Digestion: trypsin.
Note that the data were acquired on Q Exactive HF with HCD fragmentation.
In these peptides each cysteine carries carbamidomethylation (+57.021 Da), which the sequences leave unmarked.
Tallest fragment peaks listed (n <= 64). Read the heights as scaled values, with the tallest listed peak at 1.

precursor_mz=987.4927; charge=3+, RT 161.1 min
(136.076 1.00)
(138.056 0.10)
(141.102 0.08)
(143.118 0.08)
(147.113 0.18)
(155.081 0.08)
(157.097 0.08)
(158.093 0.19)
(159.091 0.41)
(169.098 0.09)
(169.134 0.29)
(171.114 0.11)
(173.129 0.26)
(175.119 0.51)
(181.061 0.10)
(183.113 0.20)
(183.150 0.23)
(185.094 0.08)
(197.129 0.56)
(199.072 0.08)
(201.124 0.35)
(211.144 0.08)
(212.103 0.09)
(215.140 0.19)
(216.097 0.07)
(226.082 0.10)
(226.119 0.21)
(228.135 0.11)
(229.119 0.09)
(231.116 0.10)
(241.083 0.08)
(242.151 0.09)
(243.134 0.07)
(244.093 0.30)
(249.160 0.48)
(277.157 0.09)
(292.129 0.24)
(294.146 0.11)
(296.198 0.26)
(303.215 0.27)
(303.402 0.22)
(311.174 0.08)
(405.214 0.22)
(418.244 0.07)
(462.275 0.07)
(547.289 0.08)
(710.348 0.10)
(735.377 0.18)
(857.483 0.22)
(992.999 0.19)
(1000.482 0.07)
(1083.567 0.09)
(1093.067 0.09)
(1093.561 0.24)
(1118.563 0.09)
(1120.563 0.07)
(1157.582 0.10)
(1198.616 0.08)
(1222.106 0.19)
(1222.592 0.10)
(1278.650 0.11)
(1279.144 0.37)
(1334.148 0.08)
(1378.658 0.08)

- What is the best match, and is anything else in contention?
  IYQLEESLSSILDRDDIFIYEVSGR, 0.99

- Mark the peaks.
  136.076 Imm-Y, 175.119 y1+, 249.160 a2+, 405.214 b3+, 158.093 y1-NH3+, 1222.106 y21++, 992.999 y17++, 735.377 y12++, 1278.650 y22++, 710.348 y6+, 1157.582 y20++, 277.157 b2+, 1093.067 y19++, 1334.148 y23-NH3++, 1198.616 y10+, 547.289 y5+, 418.244 y4+

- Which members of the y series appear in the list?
  y1, y4, y5, y6, y10, y12, y17, y19, y20, y21 and y22.

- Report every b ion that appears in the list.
  b2 and b3.

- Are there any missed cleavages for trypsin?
  No cut occurred after R14, so the count is 1.